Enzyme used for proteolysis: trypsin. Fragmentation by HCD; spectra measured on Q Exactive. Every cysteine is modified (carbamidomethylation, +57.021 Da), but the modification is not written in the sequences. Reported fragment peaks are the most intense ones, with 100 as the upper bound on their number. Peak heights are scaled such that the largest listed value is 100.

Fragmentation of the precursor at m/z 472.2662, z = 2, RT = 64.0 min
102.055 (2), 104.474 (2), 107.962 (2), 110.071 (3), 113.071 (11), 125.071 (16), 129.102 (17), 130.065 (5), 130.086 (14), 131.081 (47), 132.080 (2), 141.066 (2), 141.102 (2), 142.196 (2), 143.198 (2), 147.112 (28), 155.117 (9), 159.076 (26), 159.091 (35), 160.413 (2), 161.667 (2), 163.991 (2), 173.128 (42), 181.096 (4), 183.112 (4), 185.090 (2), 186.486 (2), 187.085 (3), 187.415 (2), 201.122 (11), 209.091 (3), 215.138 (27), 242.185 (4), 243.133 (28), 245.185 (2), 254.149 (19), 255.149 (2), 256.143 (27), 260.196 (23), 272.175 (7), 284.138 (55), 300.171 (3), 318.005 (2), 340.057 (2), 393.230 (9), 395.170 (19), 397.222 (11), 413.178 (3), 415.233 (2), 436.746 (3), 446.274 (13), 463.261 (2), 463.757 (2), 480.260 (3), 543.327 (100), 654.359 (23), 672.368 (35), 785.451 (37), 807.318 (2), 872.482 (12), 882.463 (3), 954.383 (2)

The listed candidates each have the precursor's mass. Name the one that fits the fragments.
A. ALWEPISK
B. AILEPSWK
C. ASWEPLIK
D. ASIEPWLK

D, sequence ASIEPWLK. Matched b and y ions: 3 for A, 3 for B, 7 for C and 10 for D.

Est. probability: 0.99
Identified fragments: 102.055 -> imm(E); 129.102 -> y1-18; 130.086 -> y1-17; 131.081 -> a2; 141.066 -> b2-18; 147.112 -> y1; 159.076 -> b2; 159.091 -> imm(W); 173.128 -> internal SI-28; 183.112 -> internal SI-18; 201.122 -> internal SI; 215.138 -> internal IE-28; 242.185 -> y2-18; 243.133 -> internal IE; 254.149 -> b3-18; 256.143 -> internal PW-28; 260.196 -> y2; 272.175 -> internal WL-28; 284.138 -> internal PW; 300.171 -> internal WL; 393.230 -> y6^2; 395.170 -> internal EPW-18; 397.222 -> internal PWL; 413.178 -> internal EPW; 436.746 -> y7^2; 446.274 -> y3; 463.261 -> prec-18^2; 543.327 -> y4; 654.359 -> y5-18; 672.368 -> y5; 785.451 -> y6; 872.482 -> y7